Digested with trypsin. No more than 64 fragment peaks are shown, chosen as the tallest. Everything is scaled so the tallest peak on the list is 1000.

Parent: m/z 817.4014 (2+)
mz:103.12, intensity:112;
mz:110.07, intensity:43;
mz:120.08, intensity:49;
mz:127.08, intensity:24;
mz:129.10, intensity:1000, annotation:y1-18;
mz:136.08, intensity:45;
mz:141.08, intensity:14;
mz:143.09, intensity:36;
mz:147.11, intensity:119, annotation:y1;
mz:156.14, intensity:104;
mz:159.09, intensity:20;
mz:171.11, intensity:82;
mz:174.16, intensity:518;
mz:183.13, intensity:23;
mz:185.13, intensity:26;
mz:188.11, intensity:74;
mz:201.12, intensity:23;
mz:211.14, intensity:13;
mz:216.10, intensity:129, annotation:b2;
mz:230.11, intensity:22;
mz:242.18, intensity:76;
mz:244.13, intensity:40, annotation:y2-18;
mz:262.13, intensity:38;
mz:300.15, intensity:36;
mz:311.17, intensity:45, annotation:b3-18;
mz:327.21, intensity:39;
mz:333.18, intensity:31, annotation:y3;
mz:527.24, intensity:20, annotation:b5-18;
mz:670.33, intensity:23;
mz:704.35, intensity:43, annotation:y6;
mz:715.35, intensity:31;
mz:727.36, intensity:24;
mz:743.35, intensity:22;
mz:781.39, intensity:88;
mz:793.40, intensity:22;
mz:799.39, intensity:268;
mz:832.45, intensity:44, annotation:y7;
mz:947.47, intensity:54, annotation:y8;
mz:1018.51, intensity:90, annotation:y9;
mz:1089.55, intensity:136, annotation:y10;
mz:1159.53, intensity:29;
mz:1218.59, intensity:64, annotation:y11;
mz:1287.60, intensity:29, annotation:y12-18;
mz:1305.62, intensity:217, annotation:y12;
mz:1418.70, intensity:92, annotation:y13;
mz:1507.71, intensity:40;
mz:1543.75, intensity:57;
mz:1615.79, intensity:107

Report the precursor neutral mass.
The neutral mass is 1632.788 Da, from (m/z − 1.00728) × 2.

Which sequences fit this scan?
1. NTLSEAADKIEEADK (99%)

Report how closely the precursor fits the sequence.
We calculate m/z 817.3994, so the error is +2.4 ppm.

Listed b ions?
b2.